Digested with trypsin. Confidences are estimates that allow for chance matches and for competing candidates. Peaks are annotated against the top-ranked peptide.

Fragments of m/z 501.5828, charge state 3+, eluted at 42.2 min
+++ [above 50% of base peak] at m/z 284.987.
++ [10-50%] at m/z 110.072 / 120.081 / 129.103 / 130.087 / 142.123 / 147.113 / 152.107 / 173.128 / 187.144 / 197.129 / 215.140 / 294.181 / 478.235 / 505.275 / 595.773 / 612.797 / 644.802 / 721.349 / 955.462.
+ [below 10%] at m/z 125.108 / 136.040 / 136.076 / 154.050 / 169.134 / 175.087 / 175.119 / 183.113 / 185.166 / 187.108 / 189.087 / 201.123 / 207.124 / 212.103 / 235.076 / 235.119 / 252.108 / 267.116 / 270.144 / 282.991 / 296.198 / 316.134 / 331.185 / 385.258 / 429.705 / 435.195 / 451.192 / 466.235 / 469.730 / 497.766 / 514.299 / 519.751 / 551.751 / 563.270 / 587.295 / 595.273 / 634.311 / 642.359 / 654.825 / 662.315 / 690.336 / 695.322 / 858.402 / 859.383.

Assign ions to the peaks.
187.14 -> a2+, 955.46 -> y8+, 173.13 -> internal-TV-CO, 505.28 -> y4+, 129.10 -> y1-H2O+, 147.11 -> y1+, 478.24 -> y8++, 120.08 -> imm. F, 721.35 -> y6+, 130.09 -> y1-NH3+, 644.80 -> y11++, 215.14 -> b2+, 110.07 -> imm. H, 294.18 -> y2+, 595.77 -> y10++ iso1, 197.13 -> b2-H2O+, 695.32 -> y12++, 858.40 -> y7+, 563.27 -> y10-CH4SO++, 595.27 -> y10++, 201.12 -> internal-TV, 235.08 -> internal-SM(+15.99), 235.12 -> internal-PH, 451.19 -> internal-PHSE, 187.11 -> internal-VS, 519.75 -> y9-CH4SO++, 634.31 -> y5+, 429.71 -> y7++, 212.10 -> internal-PN, 551.75 -> y9++, 183.11 -> internal-TV-H2O, 469.73 -> y8-NH3++, 207.12 -> internal-PH-CO, 296.20 -> b3-H2O+

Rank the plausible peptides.
LTVSM(+15.99)PHSEPNFK
P(correct): 99%
Close rivals: none found

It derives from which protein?
Urease accessory protein UreE (ureE, Q09064, Helicobacter pylori), residues 146 to 158.